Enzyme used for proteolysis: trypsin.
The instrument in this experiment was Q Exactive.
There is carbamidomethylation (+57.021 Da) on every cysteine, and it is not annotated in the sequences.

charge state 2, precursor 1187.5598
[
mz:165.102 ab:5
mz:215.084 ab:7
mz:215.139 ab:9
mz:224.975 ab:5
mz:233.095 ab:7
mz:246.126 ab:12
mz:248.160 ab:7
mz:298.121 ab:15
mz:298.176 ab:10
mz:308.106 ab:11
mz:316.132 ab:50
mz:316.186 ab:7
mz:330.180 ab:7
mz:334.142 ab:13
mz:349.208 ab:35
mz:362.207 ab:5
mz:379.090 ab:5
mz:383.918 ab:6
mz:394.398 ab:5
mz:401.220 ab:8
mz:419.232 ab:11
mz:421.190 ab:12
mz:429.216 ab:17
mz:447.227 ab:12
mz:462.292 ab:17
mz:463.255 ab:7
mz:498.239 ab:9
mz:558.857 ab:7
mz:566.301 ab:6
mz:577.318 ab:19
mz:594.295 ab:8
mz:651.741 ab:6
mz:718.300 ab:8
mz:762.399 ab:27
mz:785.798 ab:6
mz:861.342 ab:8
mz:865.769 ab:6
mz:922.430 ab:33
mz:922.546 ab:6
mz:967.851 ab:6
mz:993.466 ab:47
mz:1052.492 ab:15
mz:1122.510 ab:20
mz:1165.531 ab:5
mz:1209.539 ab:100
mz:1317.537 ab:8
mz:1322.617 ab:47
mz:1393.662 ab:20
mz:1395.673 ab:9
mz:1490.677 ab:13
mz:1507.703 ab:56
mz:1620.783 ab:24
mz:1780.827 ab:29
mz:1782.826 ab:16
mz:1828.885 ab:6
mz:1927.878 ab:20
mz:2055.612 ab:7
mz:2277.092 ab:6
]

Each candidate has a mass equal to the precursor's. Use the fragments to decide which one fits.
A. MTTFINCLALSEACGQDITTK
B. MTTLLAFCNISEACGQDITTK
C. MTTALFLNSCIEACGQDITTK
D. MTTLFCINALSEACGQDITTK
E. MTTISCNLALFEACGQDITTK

D, peptide MTTLFCINALSEACGQDITTK. Matched b and y ions: 16 for A, 15 for B, 10 for C, 20 for D and 12 for E.

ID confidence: 0.99
Assignments: 215.084: b(2)-H2O, 215.139: internal TL, 233.095: b(2), 248.160: y(2), 298.176: internal TTL-H2O, 308.106: internal FC, 316.132: b(3)-H2O, 316.186: internal TTL, 334.142: b(3), 349.208: y(3), 362.207: internal TLF, 419.232: a(4), 421.190: internal LFC, 429.216: b(4)-H2O, 447.227: b(4), 462.292: y(4), 463.255: internal TTLF, 566.301: a(5), 577.318: y(5), 594.295: b(5), 762.399: y(7), 922.430: y(8), 993.466: y(9), 1052.492: b(9), 1122.510: y(10), 1209.539: y(11), 1322.617: y(12), 1393.662: y(13), 1490.677: y(14)-NH3, 1507.703: y(14), 1620.783: y(15), 1780.827: y(16), 1927.878: y(17)